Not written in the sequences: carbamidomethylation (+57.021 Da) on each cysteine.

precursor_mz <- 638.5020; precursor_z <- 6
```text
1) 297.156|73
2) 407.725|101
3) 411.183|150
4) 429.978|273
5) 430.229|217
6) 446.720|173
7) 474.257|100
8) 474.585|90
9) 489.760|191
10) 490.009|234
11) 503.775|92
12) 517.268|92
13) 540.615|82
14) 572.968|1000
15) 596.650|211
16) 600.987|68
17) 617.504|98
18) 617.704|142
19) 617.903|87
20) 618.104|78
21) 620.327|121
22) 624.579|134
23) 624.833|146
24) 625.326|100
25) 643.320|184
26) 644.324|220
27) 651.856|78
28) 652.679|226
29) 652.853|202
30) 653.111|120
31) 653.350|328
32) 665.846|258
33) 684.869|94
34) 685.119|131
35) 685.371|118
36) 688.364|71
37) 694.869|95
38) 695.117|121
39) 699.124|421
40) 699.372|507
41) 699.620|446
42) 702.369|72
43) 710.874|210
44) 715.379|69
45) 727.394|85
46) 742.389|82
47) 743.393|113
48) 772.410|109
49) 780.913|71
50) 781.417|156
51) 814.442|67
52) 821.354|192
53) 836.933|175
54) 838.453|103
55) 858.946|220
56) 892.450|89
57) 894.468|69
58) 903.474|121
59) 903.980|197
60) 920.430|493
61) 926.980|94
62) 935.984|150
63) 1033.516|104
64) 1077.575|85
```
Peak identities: {"y13++": 710.874, "y13+++": 474.257, "y15+++ +AQ": 540.615, "y16++ +P": 858.946, "y16+++": 572.968, "y17++ +A": 894.468, "y17+++": 596.650, "y18+++ +A": 620.327, "y19+++ +P": 652.679, "y22+++ +PAT": 742.389, "b5": 821.354, "b5++": 411.183, "b6 +V": 920.430, "b7 +L": 1033.516, "b7++": 517.268, "b15++": 935.984, "y5-NH3": 643.320, "y12-H2O++": 653.350, "y13-NH3++": 702.369, "b15-H2O++": 926.980, "int. PAQ": 297.156}
Leading candidate: VHK(bio)DDVLGQLNRPATPAAPAQPAGPRPNAAREER
Estimated probability: 40%
Runners-up: another sequence or form, 60%

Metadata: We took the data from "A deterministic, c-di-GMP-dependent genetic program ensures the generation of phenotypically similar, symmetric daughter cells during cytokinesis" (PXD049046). The origin of the sample is Myxococcus xanthus. Recorded for this sample: material: cells; treatment: biotin 100 µM and cephalexin 35 µg/ml; time: 4 h; medium: 1% CTT liquid medium; extract: streptavidin enrichment of biotinylated proteins, on-bead tryptic digest. Enzyme: trypsin. These are HCD spectra acquired on Orbitrap Exploris 480.